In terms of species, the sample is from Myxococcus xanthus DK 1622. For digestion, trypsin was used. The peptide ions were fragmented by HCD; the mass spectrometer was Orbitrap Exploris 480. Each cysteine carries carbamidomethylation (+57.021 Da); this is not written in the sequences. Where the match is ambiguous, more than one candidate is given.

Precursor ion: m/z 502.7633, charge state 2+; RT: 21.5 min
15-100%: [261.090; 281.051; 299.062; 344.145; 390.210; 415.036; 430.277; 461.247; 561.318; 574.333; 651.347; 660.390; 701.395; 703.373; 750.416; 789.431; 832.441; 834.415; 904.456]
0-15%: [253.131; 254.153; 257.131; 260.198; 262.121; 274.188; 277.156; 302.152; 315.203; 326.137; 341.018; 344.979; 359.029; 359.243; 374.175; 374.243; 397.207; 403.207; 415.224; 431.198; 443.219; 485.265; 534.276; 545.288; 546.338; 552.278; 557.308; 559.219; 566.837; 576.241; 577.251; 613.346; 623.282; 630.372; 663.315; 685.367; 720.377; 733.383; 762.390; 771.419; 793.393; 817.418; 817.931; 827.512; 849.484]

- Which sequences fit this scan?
  GLMELASQR
Confidence in the match: 0.99

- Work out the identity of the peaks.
  390.210 y3 | 461.247 y4 | 574.333 y5 | 703.373 y6 | 834.415 y7 | 302.152 b3 | 431.198 b4 | 557.308 y5-NH3 | 685.367 y6-H2O | 374.175 LME internal
Probably co-isolated: VDEVMALAR, charge 2, m/z 502.27; its peaks: 344.145 b3 | 359.243 y3 | 430.277 y4 | 561.318 y5 | 660.390 y6 | 789.431 y7 | 904.456 y8